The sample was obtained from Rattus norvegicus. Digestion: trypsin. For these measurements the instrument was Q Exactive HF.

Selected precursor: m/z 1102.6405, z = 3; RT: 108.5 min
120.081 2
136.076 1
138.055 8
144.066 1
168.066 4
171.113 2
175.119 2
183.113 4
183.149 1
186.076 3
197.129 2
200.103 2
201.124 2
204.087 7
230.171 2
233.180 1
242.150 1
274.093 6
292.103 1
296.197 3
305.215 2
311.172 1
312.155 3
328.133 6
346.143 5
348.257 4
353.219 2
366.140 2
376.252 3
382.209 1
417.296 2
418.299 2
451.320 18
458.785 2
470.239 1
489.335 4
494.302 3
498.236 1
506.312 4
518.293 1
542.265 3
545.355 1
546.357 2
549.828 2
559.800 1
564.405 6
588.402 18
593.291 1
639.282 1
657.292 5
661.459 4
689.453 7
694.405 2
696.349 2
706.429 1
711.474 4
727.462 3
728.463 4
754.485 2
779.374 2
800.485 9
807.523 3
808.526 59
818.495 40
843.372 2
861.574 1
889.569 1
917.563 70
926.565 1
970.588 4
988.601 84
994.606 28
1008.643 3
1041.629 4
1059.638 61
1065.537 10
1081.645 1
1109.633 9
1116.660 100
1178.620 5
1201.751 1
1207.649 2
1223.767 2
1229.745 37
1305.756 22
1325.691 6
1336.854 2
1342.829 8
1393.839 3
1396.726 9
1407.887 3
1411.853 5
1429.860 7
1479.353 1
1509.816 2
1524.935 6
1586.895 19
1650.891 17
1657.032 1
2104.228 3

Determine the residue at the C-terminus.
K, lysine.

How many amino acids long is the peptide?
Peptide length = 25 residues.

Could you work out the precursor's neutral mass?
It comes to 3304.900 Da, via (m/z − 1.00728) × 3.

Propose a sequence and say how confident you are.
(tmtpro)-ALVTEVAAGLLSLLPTM(ox)PVDWPFLK(tmtpro), probability 99%

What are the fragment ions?
- y1, 451.320
- y2, 564.405
- y3, 711.474
- y4, 808.526
- y5, 994.606
- y6, 1109.633
- y8, 1305.756
- y11, 1650.891
- b1, 376.252
- b2, 489.335
- b3, 588.402
- b4, 689.453
- b5, 818.495
- b6, 917.563
- b7, 988.601
- b8, 1059.638
- b9, 1116.660
- b10, 1229.745
- b11, 1342.829
- b12, 1429.860
- y11-CH4SO, 1586.895
- b5-H2O, 800.485
- b7-H2O, 970.588
- b8-H2O, 1041.629
- b12-H2O, 1411.853
- b13-H2O, 1524.935
- a1, 348.257
- a4, 661.459
- a6, 889.569
- a10, 1201.751
- VA internal, 171.113
- VT-H2O internal, 183.113
- PV internal, 197.129
- AAG internal, 200.103
- VT internal, 201.124
- VAA internal, 242.150
- PVD internal, 312.155
- PTM(ox)-H2O internal, 328.133
- PTM(ox) internal, 346.143
- PVDW internal, 498.236
- PTM(ox)PV internal, 542.265
- PTM(ox)PVD internal, 657.292
- Imm-F, 120.081
- tag ion, 305.215